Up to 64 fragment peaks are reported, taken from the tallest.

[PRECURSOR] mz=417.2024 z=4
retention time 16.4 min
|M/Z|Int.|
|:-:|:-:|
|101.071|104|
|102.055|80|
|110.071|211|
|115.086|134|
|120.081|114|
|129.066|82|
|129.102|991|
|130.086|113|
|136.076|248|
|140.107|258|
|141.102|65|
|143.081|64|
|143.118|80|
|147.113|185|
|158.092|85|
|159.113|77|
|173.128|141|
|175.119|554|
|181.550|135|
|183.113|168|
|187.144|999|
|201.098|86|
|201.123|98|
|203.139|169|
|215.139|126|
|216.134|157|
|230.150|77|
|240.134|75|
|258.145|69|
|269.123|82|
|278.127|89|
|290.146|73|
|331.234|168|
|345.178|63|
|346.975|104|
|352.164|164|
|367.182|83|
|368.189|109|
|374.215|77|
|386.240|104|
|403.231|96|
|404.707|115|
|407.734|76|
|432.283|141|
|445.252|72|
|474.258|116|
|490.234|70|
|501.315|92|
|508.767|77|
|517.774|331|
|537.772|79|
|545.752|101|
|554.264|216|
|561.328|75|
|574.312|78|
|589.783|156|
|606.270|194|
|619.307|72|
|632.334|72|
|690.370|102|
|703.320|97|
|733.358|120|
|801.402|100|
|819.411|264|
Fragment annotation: 175.119 [y1 +R], 290.146 [y2 +D], 606.270 [y5 +GQM], 703.320 [y6 +P], 352.164 [y6²⁺], 158.092 [y1-NH3], 404.707 [b7-H2O²⁺], 101.071 [a1], 110.071 [imm. H]
Ranked matches:
- QQGLRQDHPGQMDR (fairly high, 90%)
Mods: none | Mass error: +0.2 ppm | Intensity explained: 16% | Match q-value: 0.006 | Observed mass: 1664.780 Da | Order not shown by the fragments: Q1-H8, G10-M12

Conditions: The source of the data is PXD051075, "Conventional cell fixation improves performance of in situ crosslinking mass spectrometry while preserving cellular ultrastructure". Species in the dataset: Escherichia coli and Homo sapiens. Conditions of this sample: strain: A549; material: cells; treatment: no fixation; dose: 1 mM labeling reagent; time: 30 min labeling; medium: Ham's F-12K with 10% FBS. The digesting enzyme was trypsin. Instrument and fragmentation method: Orbitrap Eclipse, HCD.